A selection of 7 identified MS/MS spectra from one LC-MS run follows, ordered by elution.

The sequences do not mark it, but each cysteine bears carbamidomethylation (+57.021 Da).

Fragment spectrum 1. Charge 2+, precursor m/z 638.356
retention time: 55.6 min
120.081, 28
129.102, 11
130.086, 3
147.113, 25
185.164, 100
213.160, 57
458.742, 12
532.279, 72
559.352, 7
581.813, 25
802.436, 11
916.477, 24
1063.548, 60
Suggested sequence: IVFNQDKQGVK [confident]
Cleavages seen: 6 of 10
Residues the ladder does not order: Q5-D6, K7-V10
Peaks accounted for:
  185.164 a2
  532.279 y9²⁺
  1063.548 y9
  213.160 b2
  120.081 immonium F
  147.113 y1
  581.813 y10²⁺
  916.477 y8
  458.742 y8²⁺
  129.102 y1-H2O
  802.436 y7
  559.352 y5
  130.086 y1-NH3

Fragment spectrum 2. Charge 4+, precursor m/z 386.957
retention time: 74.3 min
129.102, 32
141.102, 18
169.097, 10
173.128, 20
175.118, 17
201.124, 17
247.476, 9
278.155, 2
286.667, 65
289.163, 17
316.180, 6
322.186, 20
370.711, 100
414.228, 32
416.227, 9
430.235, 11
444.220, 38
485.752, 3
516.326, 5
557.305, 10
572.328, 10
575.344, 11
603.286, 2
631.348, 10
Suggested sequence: ARSEIEDIDKVGGR [confident]
Cleavages seen: 7 of 13
Residues the ladder does not order: A1-E4, D7-I8, K10-V11
Peaks accounted for:
  444.220 b4
  175.118 y1
  289.163 y3
  430.235 y8²⁺
  631.348 y6
  557.305 b5
  416.227 a4
  316.180 y6²⁺
  516.326 y5
  485.752 y9-H2O²⁺

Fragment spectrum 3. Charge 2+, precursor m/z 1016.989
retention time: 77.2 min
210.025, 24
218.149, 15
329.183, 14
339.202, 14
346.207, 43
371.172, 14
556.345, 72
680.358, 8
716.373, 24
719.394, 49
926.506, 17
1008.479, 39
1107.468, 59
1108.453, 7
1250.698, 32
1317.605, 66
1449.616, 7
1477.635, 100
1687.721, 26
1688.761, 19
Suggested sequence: RVCAGNTSCTPICPIQAK [probable]
Cleavages seen: 5 of 17
Residues the ladder does not order: R1-T10, P11-I12, P14-I15, A17-K18
Peaks accounted for:
  1477.635 b13
  556.345 y5
  1317.605 b12
  1107.468 b10
  346.207 y3
  1008.479 p-NH3²⁺
  716.373 y6
  926.506 y8
  218.149 y2
  329.183 y3-NH3
  339.202 internal-PIQ
  371.172 internal-PIC

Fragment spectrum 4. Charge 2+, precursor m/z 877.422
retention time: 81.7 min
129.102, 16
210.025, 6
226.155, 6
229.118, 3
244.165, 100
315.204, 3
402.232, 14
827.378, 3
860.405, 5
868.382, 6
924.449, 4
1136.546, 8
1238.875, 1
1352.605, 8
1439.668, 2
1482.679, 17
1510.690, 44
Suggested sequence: VEVYRYNPDTDSAPK [probable]
Cleavages seen: 6 of 14
Residues the ladder does not order: V1-E2, V3-N7, P8-D9, T10-D11, P14-K15
Peaks accounted for:
  244.165 y2
  1510.690 b13
  1482.679 a13
  129.102 y1-H2O
  402.232 y4
  1352.605 b11
  1136.546 b9
  226.155 y2-H2O
  924.449 b7
  315.204 y3
  229.118 b2
  1439.668 b12

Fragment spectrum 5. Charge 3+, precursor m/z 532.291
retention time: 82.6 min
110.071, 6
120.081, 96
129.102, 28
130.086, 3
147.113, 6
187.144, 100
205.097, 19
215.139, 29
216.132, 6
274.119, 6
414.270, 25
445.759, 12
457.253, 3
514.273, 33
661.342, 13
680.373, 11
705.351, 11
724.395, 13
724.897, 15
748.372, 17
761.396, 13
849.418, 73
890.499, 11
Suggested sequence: FGASKVDPLEHPAVK [probable]
Cleavages seen: 6 of 14
Residues the ladder does not order: A3-D7, P8-L9, E10-H11, P12-V14
Peaks accounted for:
  120.081 immonium F
  129.102 y1-H2O
  414.270 y4
  205.097 b2
  724.897 y14²⁺ 13C
  724.395 y14²⁺
  445.759 y8²⁺
  680.373 y6
  705.351 b7
  890.499 y8
  110.071 immonium H
  147.113 y1
  130.086 y1-NH3
Probably mixed in: TITSFGPANR (2+), giving b2 215.139, y4 457.253, y5 514.273, y6 661.342, y7 748.372, y8 849.418

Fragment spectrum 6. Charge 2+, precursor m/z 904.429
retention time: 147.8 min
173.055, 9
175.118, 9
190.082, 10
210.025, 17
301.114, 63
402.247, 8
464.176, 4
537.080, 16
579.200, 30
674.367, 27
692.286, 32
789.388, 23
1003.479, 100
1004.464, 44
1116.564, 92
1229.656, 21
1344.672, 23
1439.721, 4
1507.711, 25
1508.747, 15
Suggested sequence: DGQYDIIVDDTGNNLR [confident]
Cleavages seen: 10 of 15
Residues the ladder does not order: D1-G2, V8-D9, T11-N13, N14-L15
Peaks accounted for:
  1003.479 y9
  1116.564 y10
  301.114 b3
  692.286 b6
  579.200 b5
  674.367 y6
  1507.711 y13
  789.388 y7
  1344.672 y12
  1229.656 y11
  175.118 y1
  173.055 b2
  402.247 y3
  464.176 b4

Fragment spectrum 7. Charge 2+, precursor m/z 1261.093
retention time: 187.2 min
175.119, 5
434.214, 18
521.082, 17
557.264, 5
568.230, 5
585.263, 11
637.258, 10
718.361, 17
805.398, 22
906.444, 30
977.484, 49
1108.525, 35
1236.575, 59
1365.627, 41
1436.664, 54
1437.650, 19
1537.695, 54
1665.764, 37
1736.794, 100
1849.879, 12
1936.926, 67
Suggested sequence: NANDGISIAQTAEGAMATSGNIMQR [confident]
Cleavages seen: 15 of 24
Residues the ladder does not order: N1-I6, G14-A15, G20-I22, M23-Q24
Peaks accounted for:
  1736.794 y17
  1936.926 y19
  1236.575 y12
  1537.695 y15
  1436.664 y14
  977.484 y9
  1365.627 y13
  1665.764 y16
  1108.525 y10
  906.444 y8
  805.398 y7
  434.214 y3
  718.361 y6
  1849.879 y18
  585.263 b6
  568.230 b6-NH3
  557.264 a6
  175.119 y1

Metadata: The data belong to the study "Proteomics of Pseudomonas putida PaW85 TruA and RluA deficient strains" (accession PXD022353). Source organism: Pseudomonas putida KT2440. Conditions of this sample: strain: PaW85 (KT2440 isogenic); material: whole cells; genotype: truA deletion; medium: M9 glucose + casamino acids; time: mid-log phase. Cleaved with trypsin. Recorded on LTQ Orbitrap XL.